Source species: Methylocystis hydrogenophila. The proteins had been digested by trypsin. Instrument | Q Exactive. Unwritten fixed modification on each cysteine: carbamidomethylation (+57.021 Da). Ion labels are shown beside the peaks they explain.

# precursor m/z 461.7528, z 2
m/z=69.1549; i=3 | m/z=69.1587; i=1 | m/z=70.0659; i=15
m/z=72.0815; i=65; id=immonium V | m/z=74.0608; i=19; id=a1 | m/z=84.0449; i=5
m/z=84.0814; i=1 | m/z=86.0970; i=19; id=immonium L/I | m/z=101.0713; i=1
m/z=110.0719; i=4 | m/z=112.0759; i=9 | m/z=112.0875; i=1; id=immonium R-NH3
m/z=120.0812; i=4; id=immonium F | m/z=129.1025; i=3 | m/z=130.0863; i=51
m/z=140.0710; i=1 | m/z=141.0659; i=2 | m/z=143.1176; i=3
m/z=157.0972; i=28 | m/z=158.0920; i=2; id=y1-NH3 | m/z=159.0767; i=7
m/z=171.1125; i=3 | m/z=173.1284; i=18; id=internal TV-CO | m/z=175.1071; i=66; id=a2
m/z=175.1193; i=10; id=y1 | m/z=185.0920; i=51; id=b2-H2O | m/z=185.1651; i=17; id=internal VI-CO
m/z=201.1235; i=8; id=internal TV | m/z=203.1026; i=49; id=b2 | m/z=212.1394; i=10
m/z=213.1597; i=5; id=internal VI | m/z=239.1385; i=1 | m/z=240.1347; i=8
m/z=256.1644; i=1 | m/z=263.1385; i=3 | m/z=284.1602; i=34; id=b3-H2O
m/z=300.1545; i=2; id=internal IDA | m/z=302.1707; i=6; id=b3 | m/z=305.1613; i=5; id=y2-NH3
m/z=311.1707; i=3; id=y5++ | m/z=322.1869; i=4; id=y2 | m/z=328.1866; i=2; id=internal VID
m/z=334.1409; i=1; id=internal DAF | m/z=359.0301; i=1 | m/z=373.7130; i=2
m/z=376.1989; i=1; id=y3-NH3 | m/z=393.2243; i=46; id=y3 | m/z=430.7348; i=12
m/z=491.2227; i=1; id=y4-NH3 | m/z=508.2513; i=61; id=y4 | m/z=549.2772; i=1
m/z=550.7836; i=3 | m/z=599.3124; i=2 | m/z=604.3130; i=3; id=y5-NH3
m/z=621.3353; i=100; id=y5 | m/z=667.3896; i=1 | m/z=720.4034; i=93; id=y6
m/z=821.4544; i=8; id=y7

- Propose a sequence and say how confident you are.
  TTVIDAFR, very high

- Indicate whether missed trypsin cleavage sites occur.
  No missed sites.

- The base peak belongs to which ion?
  The peak at m/z 621.3353 is y5: the last 5 residues (IDAFR), charge 1+.